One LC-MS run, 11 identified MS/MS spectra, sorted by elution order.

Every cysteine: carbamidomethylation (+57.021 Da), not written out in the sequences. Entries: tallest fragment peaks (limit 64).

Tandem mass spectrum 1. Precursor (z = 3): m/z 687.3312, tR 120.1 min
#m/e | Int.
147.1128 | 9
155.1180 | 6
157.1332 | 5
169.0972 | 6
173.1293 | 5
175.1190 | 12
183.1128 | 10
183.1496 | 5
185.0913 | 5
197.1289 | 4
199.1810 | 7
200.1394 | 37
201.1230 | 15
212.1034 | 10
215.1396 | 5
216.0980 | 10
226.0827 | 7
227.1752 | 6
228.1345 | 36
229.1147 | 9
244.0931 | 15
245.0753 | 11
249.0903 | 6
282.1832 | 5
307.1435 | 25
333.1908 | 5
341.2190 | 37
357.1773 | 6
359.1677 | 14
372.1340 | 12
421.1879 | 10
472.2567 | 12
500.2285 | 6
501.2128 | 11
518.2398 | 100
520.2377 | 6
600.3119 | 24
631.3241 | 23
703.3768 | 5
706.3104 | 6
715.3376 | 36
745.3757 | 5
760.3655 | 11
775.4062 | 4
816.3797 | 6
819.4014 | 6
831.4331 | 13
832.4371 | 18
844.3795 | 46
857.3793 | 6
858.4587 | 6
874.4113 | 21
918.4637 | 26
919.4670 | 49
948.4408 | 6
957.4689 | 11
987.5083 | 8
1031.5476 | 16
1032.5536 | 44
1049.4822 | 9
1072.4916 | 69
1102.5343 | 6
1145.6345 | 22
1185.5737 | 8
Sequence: RSDLQDELDINELPNCK as its M+1 isotope
Assignment confidence: 90%
Monoisotopic mass: 2057.9688 Da
Intensity explained: 58%
Peak identities: 518.2398 y4; 1072.4916 b9; 844.3795 b7; 200.1394 internal IN-CO; 715.3376 b6; 228.1345 internal IN; 307.1435 y2; 600.3119 b5; 631.3241 y5; 874.4113 y7; 244.0931 internal QD; 359.1677 b3; 372.1340 internal PNC; 472.2567 b4; 957.4689 b8; 501.2128 y4-NH3; 760.3655 y6; 245.0753 internal DE; 212.1034 internal PN; 216.0980 internal QD-CO; 421.1879 y3; 147.1128 y1; 1185.5737 b10; 357.1773 internal DLQ; 857.3793 y7-NH3; 500.2285 y4-H2O

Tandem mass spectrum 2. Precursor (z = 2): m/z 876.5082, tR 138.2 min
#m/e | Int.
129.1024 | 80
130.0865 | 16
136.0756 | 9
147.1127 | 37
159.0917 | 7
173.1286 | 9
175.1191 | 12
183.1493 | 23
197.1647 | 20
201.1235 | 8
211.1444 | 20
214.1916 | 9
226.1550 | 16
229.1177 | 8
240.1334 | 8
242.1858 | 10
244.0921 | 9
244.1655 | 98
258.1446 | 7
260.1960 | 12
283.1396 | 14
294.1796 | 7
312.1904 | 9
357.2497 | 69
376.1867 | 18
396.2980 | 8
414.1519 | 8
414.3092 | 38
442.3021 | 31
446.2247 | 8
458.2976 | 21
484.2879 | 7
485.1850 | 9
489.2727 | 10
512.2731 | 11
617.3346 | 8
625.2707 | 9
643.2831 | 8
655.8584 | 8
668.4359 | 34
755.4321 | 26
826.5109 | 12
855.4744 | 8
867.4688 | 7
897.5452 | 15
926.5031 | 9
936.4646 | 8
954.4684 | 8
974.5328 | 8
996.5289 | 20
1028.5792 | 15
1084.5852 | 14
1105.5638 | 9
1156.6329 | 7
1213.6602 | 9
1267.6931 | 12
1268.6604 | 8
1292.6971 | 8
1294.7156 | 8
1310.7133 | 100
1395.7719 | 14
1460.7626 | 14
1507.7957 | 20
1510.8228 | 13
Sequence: KISLPGQMAGTPITPLK
Assignment confidence: 99%
Monoisotopic mass: 1751.0015 Da
Intensity explained: 60%
Peak identities: 1310.7133 y13; 129.1024 y1-H2O; 357.2497 y3; 414.3092 a4; 147.1127 y1; 668.4359 y6; 442.3021 b4; 183.1493 internal LP-CO; 458.2976 y4; 211.1444 internal LP; 130.0865 y1-NH3; 897.5452 y9; 1028.5792 y10; 1395.7719 b14; 283.1396 internal PGQ; 1084.5852 b11; 1510.8228 y15; 826.5109 y8; 260.1960 y2; 242.1858 b2; 312.1904 b3-NH3; 173.1286 internal IS-CO; 926.5031 b9; 214.1916 a2; 1213.6602 y12; 1292.6971 y13-H2O; 1294.7156 b13; 201.1235 internal IS; 655.8584 y13²⁺; 855.4744 b8; 1156.6329 y11

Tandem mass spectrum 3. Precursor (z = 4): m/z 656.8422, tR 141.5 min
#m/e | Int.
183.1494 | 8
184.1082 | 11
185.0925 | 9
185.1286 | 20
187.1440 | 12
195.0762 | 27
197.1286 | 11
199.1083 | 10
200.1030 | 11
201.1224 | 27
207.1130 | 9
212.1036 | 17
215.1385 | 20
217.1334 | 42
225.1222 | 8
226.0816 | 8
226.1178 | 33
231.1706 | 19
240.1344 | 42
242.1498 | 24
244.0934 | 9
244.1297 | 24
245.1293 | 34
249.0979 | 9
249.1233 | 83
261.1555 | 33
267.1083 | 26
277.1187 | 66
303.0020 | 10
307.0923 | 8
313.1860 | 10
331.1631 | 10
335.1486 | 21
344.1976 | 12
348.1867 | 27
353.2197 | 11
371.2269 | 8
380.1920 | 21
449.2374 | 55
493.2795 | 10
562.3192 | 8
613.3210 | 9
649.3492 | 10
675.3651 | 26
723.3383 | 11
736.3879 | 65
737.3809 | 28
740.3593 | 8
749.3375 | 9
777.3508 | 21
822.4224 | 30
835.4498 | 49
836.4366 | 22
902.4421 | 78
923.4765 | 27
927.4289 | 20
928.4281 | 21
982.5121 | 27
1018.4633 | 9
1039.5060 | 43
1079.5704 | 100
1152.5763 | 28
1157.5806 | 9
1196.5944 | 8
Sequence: NPETRPSAAQLLEHPFVSSITSNK as its M+1 isotope
Assignment confidence: 85%
Next best: NPETRPSAAQ(+0.98)LLEHPFVSSITSNK (confidence 5%)
Monoisotopic mass: 2622.3402 Da
Intensity explained: 34%
Peak identities, assuming the first: 1079.5704 y10; 736.3879 y7; 449.2374 y4; 835.4498 y8; 261.1555 y2; 348.1867 y3; 982.5121 y9; 195.0762 b2-NH3; 244.1297 y2-NH3; 380.1920 internal LEH; 212.1036 b2; 344.1976 internal PFV; 184.1082 a2; 649.3492 y6; 313.1860 internal AQL; 331.1631 y3-NH3; 493.2795 internal LLEH; 225.1222 y4²⁺; 562.3192 y5

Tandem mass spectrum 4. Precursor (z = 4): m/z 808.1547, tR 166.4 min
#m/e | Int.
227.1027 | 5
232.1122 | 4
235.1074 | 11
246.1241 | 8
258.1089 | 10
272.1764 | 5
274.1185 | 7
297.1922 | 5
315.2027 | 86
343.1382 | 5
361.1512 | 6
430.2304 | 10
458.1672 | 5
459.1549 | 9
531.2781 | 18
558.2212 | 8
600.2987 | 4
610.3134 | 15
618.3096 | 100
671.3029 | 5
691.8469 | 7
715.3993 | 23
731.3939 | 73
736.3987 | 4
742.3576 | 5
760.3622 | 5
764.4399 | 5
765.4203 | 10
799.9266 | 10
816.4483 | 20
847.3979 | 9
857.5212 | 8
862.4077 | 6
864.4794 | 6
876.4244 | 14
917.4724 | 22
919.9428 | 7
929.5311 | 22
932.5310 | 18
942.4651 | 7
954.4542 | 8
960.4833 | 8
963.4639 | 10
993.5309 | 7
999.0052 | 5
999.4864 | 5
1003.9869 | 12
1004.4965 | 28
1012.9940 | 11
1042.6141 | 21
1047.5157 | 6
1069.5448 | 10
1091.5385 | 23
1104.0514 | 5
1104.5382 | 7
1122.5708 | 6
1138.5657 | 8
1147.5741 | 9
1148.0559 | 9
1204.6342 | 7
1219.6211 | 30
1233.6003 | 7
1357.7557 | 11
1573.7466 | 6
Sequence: SSTFLSHSISNQANVHQSVISSWLSTDPAK as its M+1 isotope
Assignment confidence: 90%
Monoisotopic mass: 3227.5847 Da
Intensity explained: 62%
Peak identities: 618.3096 y6; 315.2027 y3; 731.3939 y7; 1004.4965 y9; 1091.5385 y10; 917.4724 y8; 531.2781 y5; 1003.9869 b19-H2O²⁺; 1012.9940 b19²⁺; 430.2304 y4; 1069.5448 b20²⁺; 258.1089 b3-H2O; 963.4639 b18²⁺; 847.3979 b8; 1148.0559 b22-NH3²⁺; 1147.5741 b22-H2O²⁺; 954.4542 b18-H2O²⁺; 960.4833 b9; 246.1241 internal SW-CO; 274.1185 internal SW; 942.4651 b9-H2O; 1204.6342 y11; 919.9428 b17²⁺; 1104.5382 b21-NH3²⁺; 1047.5157 b10; 361.1512 internal SSW; 1104.0514 b21-H2O²⁺; 760.3622 b7; 343.1382 internal SSW-H2O; 297.1922 y3-H2O; 600.2987 y6-H2O

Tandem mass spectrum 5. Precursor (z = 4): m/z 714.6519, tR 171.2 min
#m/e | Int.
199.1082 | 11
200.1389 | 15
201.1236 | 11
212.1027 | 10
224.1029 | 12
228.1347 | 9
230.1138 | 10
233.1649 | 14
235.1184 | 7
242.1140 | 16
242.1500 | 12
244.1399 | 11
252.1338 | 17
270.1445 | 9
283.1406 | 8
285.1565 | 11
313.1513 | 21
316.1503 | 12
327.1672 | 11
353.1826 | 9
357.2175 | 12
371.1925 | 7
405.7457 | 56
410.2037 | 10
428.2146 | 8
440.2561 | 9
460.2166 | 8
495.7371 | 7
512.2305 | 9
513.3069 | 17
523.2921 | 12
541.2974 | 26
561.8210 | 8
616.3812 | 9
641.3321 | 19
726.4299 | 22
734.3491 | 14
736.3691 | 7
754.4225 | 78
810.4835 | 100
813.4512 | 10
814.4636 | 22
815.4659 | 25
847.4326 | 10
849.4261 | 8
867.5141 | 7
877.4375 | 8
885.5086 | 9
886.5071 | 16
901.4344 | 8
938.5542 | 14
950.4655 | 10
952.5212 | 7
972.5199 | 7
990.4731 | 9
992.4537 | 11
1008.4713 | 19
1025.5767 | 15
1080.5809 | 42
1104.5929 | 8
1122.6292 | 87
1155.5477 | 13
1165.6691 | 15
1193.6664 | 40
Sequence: RPASTAGLPTAGLPTATGLPSGAPPGVATIR
Assignment confidence: 90%
Monoisotopic mass: 2854.5665 Da
Intensity explained: 66%
Peak identities: 810.4835 y8; 1122.6292 y12; 754.4225 b8; 405.7457 y8²⁺; 1080.5809 b12; 1193.6664 b13; 541.2974 internal PTATGL; 726.4299 a8; 313.1513 internal PSGA; 641.3321 b7; 252.1338 internal PPG; 242.1140 internal PSG; 1165.6691 a13; 1025.5767 y11; 938.5542 y10; 357.2175 y7²⁺; 224.1029 internal PSG-H2O; 523.2921 internal PPGVAT; 242.1500 internal AGL; 199.1082 internal PT; 327.1672 internal PTAG; 410.2037 internal PSGAP; 212.1027 internal TAG-H2O; 230.1138 internal TAG; 270.1445 internal PTA; 616.3812 y6; 228.1347 internal GVA; 428.2146 internal PASTA; 561.8210 y12²⁺; 371.1925 internal PTAT; 952.5212 b10

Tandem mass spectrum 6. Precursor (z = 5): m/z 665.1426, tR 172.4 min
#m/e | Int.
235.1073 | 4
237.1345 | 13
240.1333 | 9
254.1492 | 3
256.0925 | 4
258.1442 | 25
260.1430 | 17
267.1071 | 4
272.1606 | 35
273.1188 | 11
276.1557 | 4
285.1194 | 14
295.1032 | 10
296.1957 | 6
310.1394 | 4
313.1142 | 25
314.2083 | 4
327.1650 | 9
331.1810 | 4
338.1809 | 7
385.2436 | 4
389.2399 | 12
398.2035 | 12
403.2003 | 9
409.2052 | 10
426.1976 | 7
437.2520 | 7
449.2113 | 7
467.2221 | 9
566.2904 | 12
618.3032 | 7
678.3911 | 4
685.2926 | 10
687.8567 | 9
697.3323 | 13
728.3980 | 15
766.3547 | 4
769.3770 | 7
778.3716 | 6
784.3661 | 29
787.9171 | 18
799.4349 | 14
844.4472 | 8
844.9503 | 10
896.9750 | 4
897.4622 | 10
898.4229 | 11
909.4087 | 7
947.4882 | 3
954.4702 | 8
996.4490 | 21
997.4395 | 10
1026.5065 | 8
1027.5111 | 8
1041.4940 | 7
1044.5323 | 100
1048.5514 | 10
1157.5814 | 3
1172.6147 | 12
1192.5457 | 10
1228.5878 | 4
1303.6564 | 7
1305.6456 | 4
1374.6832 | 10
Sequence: ANSGLSMESIHVPDPVISIAMKPSNKNDLEK
Assignment confidence: 90%
Monoisotopic mass: 3320.6745 Da
Intensity explained: 64%
Peak identities: 1044.5323 y9; 272.1606 internal SIA; 313.1142 b4-NH3; 258.1442 y2-H2O; 787.9171 y14²⁺; 260.1430 internal MK; 728.3980 y6-H2O; 237.1345 internal HV; 389.2399 y3; 1172.6147 y10; 273.1188 b3; 1374.6832 y12; 844.9503 y15²⁺ isotope; 409.2052 internal VPDP; 1048.5514 y19²⁺; 467.2221 internal ESIH; 687.8567 y12²⁺; 403.2003 internal SIAM; 1027.5111 y9-NH3; 1026.5065 y9-H2O; 844.4472 y15²⁺; 426.1976 b5-NH3; 449.2113 internal HVPD; 338.1809 internal SIH; 618.3032 y5; 437.2520 internal SIHV; 1303.6564 y11; 296.1957 internal ISI-H2O; 256.0925 b3-NH3; 276.1557 y2; 385.2436 internal ISIA; 314.2083 internal ISI; 310.1394 internal PDP; 331.1810 internal AMK; 1305.6456 b13-H2O; 947.4882 y8; 254.1492 internal SIA-H2O

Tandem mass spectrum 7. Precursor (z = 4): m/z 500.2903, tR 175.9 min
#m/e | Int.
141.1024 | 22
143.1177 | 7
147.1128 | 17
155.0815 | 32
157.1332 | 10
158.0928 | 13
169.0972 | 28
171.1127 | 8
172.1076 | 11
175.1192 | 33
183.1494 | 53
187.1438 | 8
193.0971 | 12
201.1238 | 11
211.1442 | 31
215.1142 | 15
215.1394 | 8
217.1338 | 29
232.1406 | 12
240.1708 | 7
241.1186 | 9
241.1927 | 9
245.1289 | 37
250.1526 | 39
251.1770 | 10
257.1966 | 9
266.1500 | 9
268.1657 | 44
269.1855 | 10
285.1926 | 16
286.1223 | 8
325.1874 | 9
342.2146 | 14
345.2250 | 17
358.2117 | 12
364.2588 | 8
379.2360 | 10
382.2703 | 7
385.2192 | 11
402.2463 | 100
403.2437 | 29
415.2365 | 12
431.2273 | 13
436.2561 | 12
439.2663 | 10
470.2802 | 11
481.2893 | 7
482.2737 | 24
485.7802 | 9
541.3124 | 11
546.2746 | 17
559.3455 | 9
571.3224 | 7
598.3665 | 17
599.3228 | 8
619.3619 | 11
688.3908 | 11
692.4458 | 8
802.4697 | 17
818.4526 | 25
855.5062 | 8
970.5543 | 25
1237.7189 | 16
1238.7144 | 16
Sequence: KKPFLGMPAPLGYVPGLGR
Assignment confidence: 99%
Monoisotopic mass: 1997.1285 Da
Intensity explained: 52%
Peak identities: 402.2463 y4; 268.1657 internal PLG; 250.1526 y5²⁺; 175.1192 y1; 970.5543 b9; 818.4526 y8; 482.2737 y5-NH3; 598.3665 y6; 546.2746 internal PFLGM; 345.2250 y3; 802.4697 b7; 1238.7144 b12 isotope; 1237.7189 b12; 215.1142 y2-NH3; 431.2273 internal PLGY; 158.0928 y1-NH3; 358.2117 internal PFL; 436.2561 internal PAPLG; 415.2365 internal PFLG; 232.1406 y2; 619.3619 b12²⁺; 385.2192 y4-NH3; 379.2360 internal PAPL; 325.1874 internal PGLG; 266.1500 internal PAP; 485.7802 b9²⁺; 257.1966 b2; 599.3228 internal PAPLGY; 286.1223 internal GMP; 240.1708 b2-NH3

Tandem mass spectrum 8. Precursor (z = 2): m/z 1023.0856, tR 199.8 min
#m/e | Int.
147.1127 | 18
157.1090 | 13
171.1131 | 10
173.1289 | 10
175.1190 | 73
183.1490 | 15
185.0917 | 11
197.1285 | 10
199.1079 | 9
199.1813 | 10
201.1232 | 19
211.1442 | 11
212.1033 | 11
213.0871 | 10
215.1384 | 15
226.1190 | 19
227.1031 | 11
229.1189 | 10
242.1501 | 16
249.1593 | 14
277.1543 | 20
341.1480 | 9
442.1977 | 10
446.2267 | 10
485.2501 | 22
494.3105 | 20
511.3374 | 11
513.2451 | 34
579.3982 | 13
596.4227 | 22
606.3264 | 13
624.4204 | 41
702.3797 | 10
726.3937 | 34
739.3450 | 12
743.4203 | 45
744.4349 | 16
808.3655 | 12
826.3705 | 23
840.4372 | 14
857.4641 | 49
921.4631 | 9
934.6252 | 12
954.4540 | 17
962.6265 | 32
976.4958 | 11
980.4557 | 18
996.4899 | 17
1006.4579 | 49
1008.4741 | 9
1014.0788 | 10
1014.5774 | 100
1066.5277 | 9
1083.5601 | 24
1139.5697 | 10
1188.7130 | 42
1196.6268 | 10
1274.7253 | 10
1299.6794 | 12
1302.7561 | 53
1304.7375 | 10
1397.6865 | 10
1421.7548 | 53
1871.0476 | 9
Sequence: RLIQIPQLPENPPNFLR
Assignment confidence: 90%
Monoisotopic mass: 2044.1582 Da
Intensity explained: 57%
Peak identities: 1014.5774 prec-NH3²⁺; 175.1190 y1; 1302.7561 b11; 1421.7548 y12; 857.4641 y7; 743.4203 y6; 1188.7130 b10; 624.4204 b5; 726.3937 y6-NH3; 1083.5601 y9; 596.4227 a5; 494.3105 b4-NH3; 226.1190 internal PQ; 242.1501 internal IQ; 183.1490 internal IP-CO; 840.4372 y7-NH3; 157.1090 y1-H2O; 211.1442 internal IP; 511.3374 b4; 212.1033 internal NP; 227.1031 internal PE; 702.3797 y12-H2O²⁺; 1014.0788 prec-H2O²⁺; 1066.5277 y9-NH3; 1871.0476 b16; 199.1079 internal PE-CO; 341.1480 internal PEN

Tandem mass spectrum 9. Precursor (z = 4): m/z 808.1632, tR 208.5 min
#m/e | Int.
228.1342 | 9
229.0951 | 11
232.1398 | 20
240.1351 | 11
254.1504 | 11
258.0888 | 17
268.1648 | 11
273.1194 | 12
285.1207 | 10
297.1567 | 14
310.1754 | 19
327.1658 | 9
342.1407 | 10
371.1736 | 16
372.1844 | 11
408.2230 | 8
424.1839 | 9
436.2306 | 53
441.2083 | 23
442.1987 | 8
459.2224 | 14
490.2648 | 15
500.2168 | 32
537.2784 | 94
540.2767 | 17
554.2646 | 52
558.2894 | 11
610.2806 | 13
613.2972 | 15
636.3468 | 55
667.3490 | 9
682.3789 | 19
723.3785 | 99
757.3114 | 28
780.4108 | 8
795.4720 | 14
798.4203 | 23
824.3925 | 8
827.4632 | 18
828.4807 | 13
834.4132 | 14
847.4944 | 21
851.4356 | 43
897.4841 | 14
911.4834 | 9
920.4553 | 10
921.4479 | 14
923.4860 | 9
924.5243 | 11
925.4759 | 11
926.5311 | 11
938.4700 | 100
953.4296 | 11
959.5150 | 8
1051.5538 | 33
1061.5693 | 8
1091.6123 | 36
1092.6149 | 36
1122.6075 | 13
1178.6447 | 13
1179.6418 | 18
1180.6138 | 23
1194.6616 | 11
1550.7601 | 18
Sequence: VSANSVYGFTGAQVGKLPCLEISQSVTGFGR
Assignment confidence: 90%
Monoisotopic mass: 3228.6237 Da
Intensity explained: 56%
Peak identities: 938.4700 y9; 723.3785 y7; 537.2784 y5; 636.3468 y6; 436.2306 y4; 851.4356 y8; 1051.5538 y10; 500.2168 internal PCLE; 441.2083 b5-H2O; 232.1398 y2; 1550.7601 y14; 540.2767 b6-H2O; 258.0888 internal PC; 371.1736 internal LPC; 613.2972 internal PCLEI; 459.2224 b5; 921.4479 y9-NH3; 834.4132 y8-NH3; 273.1194 internal SAN; 558.2894 b6; 372.1844 b4; 240.1351 b3-H2O; 920.4553 y9-H2O; 228.1342 internal QV; 442.1987 b5-NH3
Another precursor seems to contribute: ISALQSAGVVVSMSPAQLGTTIYK (3+), giving 310.1754 y2; 682.3789 y6; 827.4632 b9; 926.5311 b10; 1091.6123 y10; 1178.6447 y11

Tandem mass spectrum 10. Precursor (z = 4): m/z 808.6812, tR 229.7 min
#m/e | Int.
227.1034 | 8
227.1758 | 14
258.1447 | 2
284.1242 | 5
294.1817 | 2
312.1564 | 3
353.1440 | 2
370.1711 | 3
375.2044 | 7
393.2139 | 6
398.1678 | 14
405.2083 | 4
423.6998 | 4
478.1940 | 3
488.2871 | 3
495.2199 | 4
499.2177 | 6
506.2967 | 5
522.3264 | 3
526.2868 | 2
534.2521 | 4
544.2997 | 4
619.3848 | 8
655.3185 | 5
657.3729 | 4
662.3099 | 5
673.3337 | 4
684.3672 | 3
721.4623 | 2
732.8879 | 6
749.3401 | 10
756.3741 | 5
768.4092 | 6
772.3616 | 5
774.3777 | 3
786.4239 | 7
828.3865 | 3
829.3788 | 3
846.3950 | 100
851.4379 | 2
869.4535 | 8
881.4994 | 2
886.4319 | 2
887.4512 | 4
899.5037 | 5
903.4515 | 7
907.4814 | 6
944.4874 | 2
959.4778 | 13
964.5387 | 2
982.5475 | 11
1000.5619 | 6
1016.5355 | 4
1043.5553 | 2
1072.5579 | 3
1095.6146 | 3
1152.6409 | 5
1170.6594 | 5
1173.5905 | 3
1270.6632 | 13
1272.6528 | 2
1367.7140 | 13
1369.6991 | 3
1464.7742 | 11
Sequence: LLTDTLELTLGVTPEGNPPPTLLPSQETER
Assignment confidence: 99%
Monoisotopic mass: 3230.6922 Da
Intensity explained: 77%
Peak identities: 846.3950 y7; 398.1678 internal PEGN; 227.1758 b2; 1270.6632 y11; 959.4778 y8; 1367.7140 y12; 1464.7742 y13; 982.5475 b9-H2O; 749.3401 y6; 619.3848 internal PPPTLL; 227.1034 internal PE; 786.4239 b7; 393.2139 internal PPPT; 768.4092 b7-H2O; 1000.5619 b9; 732.8879 y13²⁺; 1170.6594 b11; 506.2967 internal PPPTL; 284.1242 internal PEG; 899.5037 b8; 662.3099 y5; 1152.6409 b11-H2O; 534.2521 y4; 405.2083 y3; 544.2997 b5; 495.2199 internal PEGNP; 423.6998 y7²⁺; 657.3729 b6; 1095.6146 b10-H2O; 1072.5579 y9; 828.3865 y7-H2O; 829.3788 y7-NH3; 522.3264 internal PPTLL; 684.3672 y12²⁺; 881.4994 b8-H2O; 258.1447 internal GVT; 526.2868 b5-H2O

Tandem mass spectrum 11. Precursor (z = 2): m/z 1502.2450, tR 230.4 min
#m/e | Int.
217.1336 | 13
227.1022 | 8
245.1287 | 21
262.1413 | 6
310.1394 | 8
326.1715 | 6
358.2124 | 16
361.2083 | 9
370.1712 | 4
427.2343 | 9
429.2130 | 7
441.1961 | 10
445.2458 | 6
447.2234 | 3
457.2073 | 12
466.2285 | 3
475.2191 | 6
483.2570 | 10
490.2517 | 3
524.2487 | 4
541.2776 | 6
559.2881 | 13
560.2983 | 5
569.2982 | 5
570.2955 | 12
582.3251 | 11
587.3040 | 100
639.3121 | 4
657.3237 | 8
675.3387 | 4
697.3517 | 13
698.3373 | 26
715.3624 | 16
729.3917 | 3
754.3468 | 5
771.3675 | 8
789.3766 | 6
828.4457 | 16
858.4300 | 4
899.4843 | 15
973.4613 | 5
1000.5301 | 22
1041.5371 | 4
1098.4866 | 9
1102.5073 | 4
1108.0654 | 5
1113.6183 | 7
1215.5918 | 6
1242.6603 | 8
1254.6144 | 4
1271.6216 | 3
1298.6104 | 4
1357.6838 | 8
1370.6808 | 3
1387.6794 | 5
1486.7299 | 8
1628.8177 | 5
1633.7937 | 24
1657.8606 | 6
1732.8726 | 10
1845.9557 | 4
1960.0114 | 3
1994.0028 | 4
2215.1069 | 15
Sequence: ETPFLSNPGTNLVFEDEITALQPEVDK
Assignment confidence: 99%
Monoisotopic mass: 3002.4761 Da
Intensity explained: 86%
Peak identities: 587.3040 y5; 698.3373 y6-NH3; 1633.7937 y14; 1000.5301 y9; 245.1287 internal PF; 358.2124 internal PFL; 828.4457 y7; 715.3624 y6; 2215.1069 y20; 899.4843 y8; 559.2881 internal PFLSN; 217.1336 internal PF-CO; 697.3517 y6-H2O; 457.2073 b4-H2O; 570.2955 b5-H2O; 582.3251 internal PGTNLV; 441.1961 internal PEVD; 483.2570 internal PGTNL; 1732.8726 y15; 361.2083 y3; 1242.6603 y11; 771.3675 b7-H2O; 227.1022 internal PE; 1357.6838 y12; 1486.7299 y13; 657.3237 b6-H2O; 310.1394 b3-H2O; 1113.6183 y10; 326.1715 internal PEV; 445.2458 internal PFLS; 262.1413 y2; 789.3766 b7; 475.2191 b4; 569.2982 y5-H2O; 1108.0654 y20²⁺; 1628.8177 b15-H2O; 370.1712 internal NPGT; 858.4300 y15-NH3²⁺; 1845.9557 y16; 675.3387 b6; 1254.6144 b12-NH3; 490.2517 y4; 1960.0114 y17; 447.2234 a4; 1271.6216 b12; 1370.6808 b13

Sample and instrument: The analysed material came from Homo sapiens. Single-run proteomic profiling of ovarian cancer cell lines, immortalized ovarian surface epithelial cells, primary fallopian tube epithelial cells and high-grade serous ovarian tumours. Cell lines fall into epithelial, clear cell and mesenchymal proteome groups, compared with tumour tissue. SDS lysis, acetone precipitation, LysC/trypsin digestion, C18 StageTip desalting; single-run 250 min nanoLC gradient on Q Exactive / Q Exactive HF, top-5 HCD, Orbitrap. Sample details: material: cell line; strain: OVCAR5. The proteins underwent trypsin digestion. The spectra were recorded with HCD fragmentation.